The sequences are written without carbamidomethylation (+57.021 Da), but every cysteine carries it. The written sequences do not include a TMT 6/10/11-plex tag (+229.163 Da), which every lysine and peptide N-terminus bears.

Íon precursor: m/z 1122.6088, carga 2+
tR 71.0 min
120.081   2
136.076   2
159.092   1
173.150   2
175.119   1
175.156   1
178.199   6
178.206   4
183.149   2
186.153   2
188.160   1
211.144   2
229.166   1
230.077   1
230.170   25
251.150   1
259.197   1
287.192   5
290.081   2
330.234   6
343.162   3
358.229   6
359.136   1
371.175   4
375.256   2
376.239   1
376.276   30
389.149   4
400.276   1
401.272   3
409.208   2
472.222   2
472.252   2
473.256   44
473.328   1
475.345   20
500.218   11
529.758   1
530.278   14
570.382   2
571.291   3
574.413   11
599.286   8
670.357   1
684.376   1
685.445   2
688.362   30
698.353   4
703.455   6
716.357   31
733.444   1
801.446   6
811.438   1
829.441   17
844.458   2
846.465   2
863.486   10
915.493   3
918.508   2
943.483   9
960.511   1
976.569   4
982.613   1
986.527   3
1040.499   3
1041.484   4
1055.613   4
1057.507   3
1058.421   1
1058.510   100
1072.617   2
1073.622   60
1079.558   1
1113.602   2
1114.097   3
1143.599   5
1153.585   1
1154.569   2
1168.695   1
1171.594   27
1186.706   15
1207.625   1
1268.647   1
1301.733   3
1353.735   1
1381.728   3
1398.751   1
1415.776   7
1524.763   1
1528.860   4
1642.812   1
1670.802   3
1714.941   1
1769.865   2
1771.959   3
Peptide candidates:
- GADGWINDIPLCEVVK - high
Mods: only the fixed ones
Chemical formula: C95[13C]8H164N22[15N]2O29S
Error: +0.2 ppm
Intensity explained: 90%
Backbone bonds with an ion: 15 of 15
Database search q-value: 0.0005
Source protein: Complement factor H (Cfh, P06909)
Protein's organism: Mus musculus
Specificity: one end was not made by the enzyme
Ion assignments: {"imm W": 159.09, "internal IP-CO": 183.15, "internal IP": 211.14, "internal ND": 230.08, "cleaved tag": 230.17, "a1": 259.20, "b1": 287.19, "internal CE": 290.08, "a2": 330.23, "internal IND": 343.16, "b2": 358.23, "internal DGW": 359.14, "internal PLC": 371.18, "y1": 376.28, "internal CEV": 389.15, "internal DGWI": 472.22, "b3": 473.26, "y2": 475.35, "internal PLCE": 500.22, "b4": 530.28, "y3": 574.41, "internal PLCEV": 599.29, "y4-H2O": 685.45, "a5": 688.36, "b5-H2O": 698.35, "y4": 703.46, "b5": 716.36, "a6": 801.45, "b6-H2O": 811.44, "b6": 829.44, "y5-NH3": 846.47, "y5": 863.49, "a7": 915.49, "b7": 943.48, "y6": 976.57, "b8-H2O": 1040.50, "b8-NH3": 1041.48, "y7-H2O": 1055.61, "b8": 1058.51, "y7": 1073.62, "parent-H2O^2": 1113.60, "parent-NH3^2": 1114.10, "a9": 1143.60, "b9-H2O": 1153.59, "b9-NH3": 1154.57, "y8-H2O": 1168.70, "b9": 1171.59, "y8": 1186.71, "b10": 1268.65, "y9": 1301.73, "a11": 1353.74, "b11": 1381.73, "y10-NH3": 1398.75, "y10": 1415.78, "y11": 1528.86, "a13": 1642.81, "b13": 1670.80, "y12": 1714.94, "b14": 1769.87, "y13": 1771.96}

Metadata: Material from Mus musculus was analysed. Protein digestion was performed with trypsin. Acquired on Orbitrap Fusion Lumos with HCD.